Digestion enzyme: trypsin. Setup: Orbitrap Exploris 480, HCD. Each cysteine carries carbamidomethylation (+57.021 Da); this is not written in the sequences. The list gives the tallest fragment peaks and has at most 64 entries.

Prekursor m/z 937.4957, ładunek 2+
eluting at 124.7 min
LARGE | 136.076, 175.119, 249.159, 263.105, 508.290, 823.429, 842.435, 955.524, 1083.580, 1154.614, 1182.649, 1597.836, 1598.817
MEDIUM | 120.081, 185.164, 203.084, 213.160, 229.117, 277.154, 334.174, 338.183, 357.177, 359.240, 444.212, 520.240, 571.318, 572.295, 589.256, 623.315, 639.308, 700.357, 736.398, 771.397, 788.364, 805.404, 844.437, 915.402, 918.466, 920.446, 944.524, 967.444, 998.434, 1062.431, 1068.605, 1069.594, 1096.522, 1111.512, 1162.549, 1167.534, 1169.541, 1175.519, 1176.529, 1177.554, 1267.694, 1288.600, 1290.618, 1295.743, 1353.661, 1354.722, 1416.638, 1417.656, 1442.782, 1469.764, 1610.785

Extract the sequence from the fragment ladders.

The precursor is at m/z 937.4957, its charge is 2+, and its neutral mass is 1872.977 Da.

Reading the y ions from the C-terminus, with water plus a proton (19.018) as the start:
y1 175.119: +156.101 = R
y2 338.183: +163.064 = Y
y4 508.290: +170.107 = a gap consistent with A + V, or G + L/I
y5 623.315: +115.025 = D
y6 736.398: +113.083 = L/I
y7 823.429: +87.031 = S
y9 1083.580: +260.151 = a gap consistent with F + L/I
y10 1154.614: +71.034 = A
y11 1267.694: +113.080 = L/I
y12 1354.722: +87.028 = S
y13 1469.764: +115.042 = D
y? 1597.836: +128.072 = a gap consistent with Q, or A + G
MH+ minus the last y ion: 276.15 = a gap consistent with L/I + Y

b series (read from the N-terminus; start 1.007, a proton):
b2 277.154: +276.147 = a gap consistent with L/I + Y
b3 334.174: +57.020 = G
b? 520.240: +186.066 = a gap consistent with W, or A + D, or E + G

Between the cleavages of b 334.174 and y 1469.764, by the precursor mass: 71.05 = A

Result: {276.147}GADSLA{260.151}SLD{170.107}YR, incomplete where a mass is shown. Any L could be I.

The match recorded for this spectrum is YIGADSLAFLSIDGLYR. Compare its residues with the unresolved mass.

276.147 Da is YI, whose residues add up to 276.147.
260.151 Da is FL, whose residues add up to 260.152.
170.107 Da is GL, whose residues add up to 170.106.
Total: 1872.962 Da calculated, 1872.977 Da from the precursor.

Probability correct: 0.90
Ions assigned:
y1: 175.12
y2: 338.18
y4: 508.29
y5: 623.32
y6: 736.40
y7: 823.43
y9: 1083.58
y10: 1154.61
y11: 1267.69
y12: 1354.72
y13: 1469.76
y15: 1597.84
b2: 277.15
b3: 334.17
b5: 520.24
b6-18: 589.26
b9-18: 920.45
a2: 249.16
ID internal: 229.12
IGAD internal: 357.18
imm F: 120.08
imm Y: 136.08